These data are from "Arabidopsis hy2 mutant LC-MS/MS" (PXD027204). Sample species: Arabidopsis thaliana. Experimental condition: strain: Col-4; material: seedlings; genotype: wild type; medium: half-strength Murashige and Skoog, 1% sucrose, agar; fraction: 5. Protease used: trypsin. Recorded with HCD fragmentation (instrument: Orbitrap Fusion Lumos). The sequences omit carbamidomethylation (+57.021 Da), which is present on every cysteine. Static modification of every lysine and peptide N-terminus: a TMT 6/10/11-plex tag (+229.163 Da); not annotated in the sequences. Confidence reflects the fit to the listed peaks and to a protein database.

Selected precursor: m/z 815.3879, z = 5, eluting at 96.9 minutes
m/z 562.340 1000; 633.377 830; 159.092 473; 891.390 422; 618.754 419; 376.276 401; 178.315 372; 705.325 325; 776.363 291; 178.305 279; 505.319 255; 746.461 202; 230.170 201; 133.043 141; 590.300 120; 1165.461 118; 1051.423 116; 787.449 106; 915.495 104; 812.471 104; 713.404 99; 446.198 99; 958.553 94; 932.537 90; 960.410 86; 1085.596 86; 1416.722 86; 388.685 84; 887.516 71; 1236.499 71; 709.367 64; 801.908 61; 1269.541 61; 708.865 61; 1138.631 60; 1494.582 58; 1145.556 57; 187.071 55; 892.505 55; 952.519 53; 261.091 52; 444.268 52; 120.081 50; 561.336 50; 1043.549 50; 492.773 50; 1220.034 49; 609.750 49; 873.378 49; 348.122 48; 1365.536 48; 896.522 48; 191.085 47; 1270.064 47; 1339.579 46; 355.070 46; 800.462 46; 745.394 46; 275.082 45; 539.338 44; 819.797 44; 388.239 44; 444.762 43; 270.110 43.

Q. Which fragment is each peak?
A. 376.28 [y1], 505.32 [y2], 562.34 [y3], 633.38 [y4], 746.46 [y5], 932.54 [y6], 388.24 [b2], 590.30 [b4], 705.33 [b5], 776.36 [b6], 891.39 [b7], 1051.42 [b8], 1165.46 [b9], 1236.50 [b10], 1365.54 [b11], 1494.58 [b12], 873.38 [b7-H2O], 1339.58 [b21-NH3^2], 187.07 [int. DA], 261.09 [int. ME], 275.08 [int. CN], 348.12 [int. SME], 713.40 [int. PEKE], 812.47 [int. PEKEV], 133.04 [imm. C(cam)], 159.09 [imm. W], 230.17 [cleaved tag]

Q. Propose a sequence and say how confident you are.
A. ASSDDADCNAEECAPEKEVGTVSMEWLAGEK, probability 0.99

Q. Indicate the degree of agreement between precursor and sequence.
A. m/z calculated: 815.3864. Resulting error: +1.8 ppm.